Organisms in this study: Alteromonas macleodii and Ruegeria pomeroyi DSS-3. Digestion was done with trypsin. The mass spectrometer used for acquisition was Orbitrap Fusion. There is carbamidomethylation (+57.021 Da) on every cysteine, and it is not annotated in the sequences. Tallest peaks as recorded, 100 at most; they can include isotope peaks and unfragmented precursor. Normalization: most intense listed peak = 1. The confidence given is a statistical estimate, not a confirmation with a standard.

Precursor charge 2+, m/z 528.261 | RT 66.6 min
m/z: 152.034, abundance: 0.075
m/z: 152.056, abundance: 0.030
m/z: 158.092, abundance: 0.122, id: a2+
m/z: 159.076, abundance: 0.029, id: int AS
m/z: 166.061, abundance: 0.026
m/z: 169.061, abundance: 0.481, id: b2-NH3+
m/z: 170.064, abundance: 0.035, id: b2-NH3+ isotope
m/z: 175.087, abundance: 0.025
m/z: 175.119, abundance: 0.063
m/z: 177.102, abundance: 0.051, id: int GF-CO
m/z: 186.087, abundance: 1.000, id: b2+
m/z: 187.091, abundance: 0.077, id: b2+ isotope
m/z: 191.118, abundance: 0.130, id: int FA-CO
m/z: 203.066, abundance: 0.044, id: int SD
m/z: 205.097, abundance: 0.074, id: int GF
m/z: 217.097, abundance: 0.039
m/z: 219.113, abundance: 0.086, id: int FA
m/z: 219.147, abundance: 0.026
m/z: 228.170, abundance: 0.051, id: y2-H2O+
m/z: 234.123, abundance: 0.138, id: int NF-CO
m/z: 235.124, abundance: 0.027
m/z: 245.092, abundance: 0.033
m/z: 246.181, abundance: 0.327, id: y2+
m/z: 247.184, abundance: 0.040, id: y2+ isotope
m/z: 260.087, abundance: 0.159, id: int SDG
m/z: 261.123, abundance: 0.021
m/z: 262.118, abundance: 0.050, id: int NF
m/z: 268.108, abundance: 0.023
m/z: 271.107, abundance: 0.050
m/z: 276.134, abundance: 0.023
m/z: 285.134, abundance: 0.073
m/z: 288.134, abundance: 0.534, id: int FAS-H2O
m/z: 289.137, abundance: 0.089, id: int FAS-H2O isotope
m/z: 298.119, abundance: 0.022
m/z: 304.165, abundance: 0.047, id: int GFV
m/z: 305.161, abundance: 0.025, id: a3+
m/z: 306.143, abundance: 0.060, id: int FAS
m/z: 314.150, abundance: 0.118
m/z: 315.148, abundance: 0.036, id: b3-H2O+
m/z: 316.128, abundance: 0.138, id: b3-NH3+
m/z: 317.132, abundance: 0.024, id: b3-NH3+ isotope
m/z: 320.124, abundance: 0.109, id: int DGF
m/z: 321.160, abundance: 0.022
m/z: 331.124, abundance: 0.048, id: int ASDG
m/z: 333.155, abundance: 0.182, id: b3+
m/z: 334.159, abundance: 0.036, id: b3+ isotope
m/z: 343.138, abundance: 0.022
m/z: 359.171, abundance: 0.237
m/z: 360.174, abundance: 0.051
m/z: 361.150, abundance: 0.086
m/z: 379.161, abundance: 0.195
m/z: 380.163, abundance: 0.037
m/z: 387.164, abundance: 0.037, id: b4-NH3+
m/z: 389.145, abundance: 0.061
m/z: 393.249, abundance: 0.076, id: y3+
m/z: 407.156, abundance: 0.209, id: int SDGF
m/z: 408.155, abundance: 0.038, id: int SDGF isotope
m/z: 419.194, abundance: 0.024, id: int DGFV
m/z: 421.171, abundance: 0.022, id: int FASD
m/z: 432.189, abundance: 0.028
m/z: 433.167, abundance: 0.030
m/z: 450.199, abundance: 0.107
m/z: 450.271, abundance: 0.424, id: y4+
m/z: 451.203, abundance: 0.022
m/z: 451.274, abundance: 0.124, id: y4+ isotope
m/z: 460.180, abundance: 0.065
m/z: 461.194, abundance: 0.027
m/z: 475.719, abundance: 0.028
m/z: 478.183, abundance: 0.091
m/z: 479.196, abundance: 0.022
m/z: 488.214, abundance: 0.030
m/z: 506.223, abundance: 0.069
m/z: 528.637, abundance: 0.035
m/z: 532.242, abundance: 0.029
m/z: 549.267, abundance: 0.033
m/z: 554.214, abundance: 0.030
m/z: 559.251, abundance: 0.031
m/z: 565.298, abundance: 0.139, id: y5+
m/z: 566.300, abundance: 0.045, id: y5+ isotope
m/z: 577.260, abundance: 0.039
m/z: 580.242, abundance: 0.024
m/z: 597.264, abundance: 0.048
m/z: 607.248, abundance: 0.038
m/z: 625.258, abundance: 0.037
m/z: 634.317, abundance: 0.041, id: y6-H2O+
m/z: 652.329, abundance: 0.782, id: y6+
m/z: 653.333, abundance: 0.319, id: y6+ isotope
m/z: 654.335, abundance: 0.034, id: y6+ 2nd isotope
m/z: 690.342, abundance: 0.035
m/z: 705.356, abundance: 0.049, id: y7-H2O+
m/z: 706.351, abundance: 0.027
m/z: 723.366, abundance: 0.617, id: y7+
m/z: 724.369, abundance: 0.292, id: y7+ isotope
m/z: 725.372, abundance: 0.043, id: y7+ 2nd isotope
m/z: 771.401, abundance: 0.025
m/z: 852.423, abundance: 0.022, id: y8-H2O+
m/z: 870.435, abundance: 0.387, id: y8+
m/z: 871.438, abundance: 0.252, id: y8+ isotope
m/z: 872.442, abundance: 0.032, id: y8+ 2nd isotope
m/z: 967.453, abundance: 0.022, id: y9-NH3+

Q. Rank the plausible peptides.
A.
* ANFASDGFVK	0.99

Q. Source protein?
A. Dihydrolipoyl dehydrogenase (lpdA, Q5LXD1, Ruegeria pomeroyi), residues 385 to 394.

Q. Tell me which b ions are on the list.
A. b2 and b3.

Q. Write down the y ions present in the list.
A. y2, y3, y4, y5, y6, y7 and y8.

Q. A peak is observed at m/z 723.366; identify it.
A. You are looking at y7+ at m/z 723.366, which corresponds to the last 7 residues (ASDGFVK), charge 1+.